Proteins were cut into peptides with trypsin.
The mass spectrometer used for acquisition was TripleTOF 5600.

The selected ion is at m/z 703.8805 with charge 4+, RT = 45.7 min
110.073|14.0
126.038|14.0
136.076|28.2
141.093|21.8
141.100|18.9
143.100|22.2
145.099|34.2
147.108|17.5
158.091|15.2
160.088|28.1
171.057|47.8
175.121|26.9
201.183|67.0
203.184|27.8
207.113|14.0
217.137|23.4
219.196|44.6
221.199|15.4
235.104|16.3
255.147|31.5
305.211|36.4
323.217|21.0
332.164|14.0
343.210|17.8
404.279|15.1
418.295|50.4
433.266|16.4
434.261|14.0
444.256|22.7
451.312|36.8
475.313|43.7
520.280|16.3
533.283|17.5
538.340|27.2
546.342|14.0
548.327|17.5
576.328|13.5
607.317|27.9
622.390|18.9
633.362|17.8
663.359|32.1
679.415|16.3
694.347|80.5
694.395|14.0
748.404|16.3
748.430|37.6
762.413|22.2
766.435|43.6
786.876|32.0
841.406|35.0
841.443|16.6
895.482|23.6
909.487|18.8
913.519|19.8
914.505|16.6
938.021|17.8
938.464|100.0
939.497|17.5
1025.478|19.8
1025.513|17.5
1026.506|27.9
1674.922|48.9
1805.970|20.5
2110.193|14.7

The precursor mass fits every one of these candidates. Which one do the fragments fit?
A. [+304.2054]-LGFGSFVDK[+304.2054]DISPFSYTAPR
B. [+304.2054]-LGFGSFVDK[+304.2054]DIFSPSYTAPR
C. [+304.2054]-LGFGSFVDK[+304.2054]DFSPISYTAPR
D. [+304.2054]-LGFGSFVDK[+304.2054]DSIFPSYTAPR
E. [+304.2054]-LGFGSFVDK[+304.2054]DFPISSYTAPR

Answer: A ([+304.2054]-LGFGSFVDK[+304.2054]DISPFSYTAPR). Matches (b and y ions) = 16 for A, 13 for B, 12 for C, 14 for D and 12 for E.

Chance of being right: 0.99
Fragment matches: 938.46 [y8+], 694.35 [y6+], 418.30 [b1+], 1674.92 [b10+], 475.31 [b2+], 766.44 [b5+], 748.43 [b5-H2O+], 305.21 [whole tag], 841.41 [y7+], 663.36 [internal DK[+304.2054]D], 255.15 [y2-NH3+], 136.08 [immonium Y], 607.32 [y5+], 175.12 [y1+], 895.48 [b6-H2O+], 444.26 [y4+], 913.52 [b6+], 622.39 [b3+], 938.02 [b12++], 343.21 [y3+], 1025.51 [y9+], 679.42 [b4+], 158.09 [y1-NH3+]